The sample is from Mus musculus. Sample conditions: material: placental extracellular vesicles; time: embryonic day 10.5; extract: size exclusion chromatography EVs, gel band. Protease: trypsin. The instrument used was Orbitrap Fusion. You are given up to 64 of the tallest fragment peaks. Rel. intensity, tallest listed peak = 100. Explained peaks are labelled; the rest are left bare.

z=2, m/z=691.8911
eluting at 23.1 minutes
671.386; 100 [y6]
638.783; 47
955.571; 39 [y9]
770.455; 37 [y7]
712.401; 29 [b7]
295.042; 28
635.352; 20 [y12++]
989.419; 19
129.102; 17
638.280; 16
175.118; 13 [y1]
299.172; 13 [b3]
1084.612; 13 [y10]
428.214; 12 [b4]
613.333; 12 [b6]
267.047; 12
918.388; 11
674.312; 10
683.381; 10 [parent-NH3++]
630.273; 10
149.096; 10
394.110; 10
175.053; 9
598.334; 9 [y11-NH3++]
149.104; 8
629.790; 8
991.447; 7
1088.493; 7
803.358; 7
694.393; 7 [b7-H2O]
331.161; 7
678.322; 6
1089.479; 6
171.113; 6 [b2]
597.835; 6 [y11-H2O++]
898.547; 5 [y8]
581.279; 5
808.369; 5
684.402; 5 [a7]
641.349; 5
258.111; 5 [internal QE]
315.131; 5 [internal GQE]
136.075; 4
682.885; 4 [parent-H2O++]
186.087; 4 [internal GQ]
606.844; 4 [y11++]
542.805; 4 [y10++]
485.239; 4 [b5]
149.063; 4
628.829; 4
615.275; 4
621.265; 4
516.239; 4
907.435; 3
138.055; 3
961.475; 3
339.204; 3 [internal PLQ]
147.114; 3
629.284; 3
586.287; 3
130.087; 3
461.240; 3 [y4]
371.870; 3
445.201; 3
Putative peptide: LGQEGKVPLQSAR (confidence 0.99)
Modifications: none
Elemental formula: C59H103N19O19
Calculated mass: 1381.7678 Da
Precursor mass error: -0.1 ppm
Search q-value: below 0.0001
From protein: Prolyl 3-hydroxylase 1 (P3h1, Q3V1T4)
Residues: 527-539
Measured neutral mass: 1381.768 Da